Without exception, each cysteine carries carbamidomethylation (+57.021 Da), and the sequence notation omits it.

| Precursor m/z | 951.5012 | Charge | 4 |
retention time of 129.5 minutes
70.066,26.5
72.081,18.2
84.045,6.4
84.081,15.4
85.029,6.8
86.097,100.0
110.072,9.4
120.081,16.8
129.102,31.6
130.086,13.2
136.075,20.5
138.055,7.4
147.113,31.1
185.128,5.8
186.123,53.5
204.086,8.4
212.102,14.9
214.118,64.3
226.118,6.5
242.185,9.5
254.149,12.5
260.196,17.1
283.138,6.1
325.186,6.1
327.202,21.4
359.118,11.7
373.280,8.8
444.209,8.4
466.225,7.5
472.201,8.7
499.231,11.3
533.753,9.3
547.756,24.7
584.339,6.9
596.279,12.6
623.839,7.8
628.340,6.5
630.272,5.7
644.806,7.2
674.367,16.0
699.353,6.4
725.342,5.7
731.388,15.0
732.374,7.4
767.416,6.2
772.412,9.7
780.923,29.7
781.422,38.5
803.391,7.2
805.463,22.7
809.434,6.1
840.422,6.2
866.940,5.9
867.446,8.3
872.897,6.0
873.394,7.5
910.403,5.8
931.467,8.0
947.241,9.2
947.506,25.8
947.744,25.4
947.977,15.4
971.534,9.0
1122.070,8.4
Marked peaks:
70.066  Imm-P
72.081  Imm-V
84.045  Imm-E-H2O
84.081  Imm-K-NH3
86.097  Imm-L/I
120.081  Imm-F
129.102  y1-H2O
130.086  y1-NH3
136.075  Imm-Y
147.113  y1
186.123  a2
212.102  internal PN
214.118  b2
242.185  y2-H2O
260.196  y2
283.138  internal APN
325.186  internal PNI
327.202  b3
359.118  internal GDEG
373.280  y3
584.339  b5
623.839  b11²⁺
674.367  b12²⁺
731.388  b13²⁺
772.412  b14-NH3²⁺
780.923  b14²⁺
781.422  b14²⁺+i
805.463  y14²⁺
809.434  b15²⁺
866.940  b16²⁺
867.446  b16²⁺+i
931.467  b17²⁺
947.241  p-NH3⁴⁺
971.534  y18²⁺
1122.070  y21²⁺
Suggested sequence: NVIKEKYGKDATNVGDEGGFAPNILENKEGLELLK
Reliability: 0.90
Next best: none in contention
Error: -0.8 ppm
Share of listed intensity explained: 71%
Species: Homo sapiens
Precursor neutral mass: 3801.976 Da
Order not shown by the fragments: N1-V2, K4-E5, K6-A11, G18-A21, P22-E32

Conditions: Organism of origin: Homo sapiens. Experimental condition: strain: U2OS; material: cells; method: SILAC labelling, Q Exactive. Cleaved with trypsin. Dissociation method: HCD.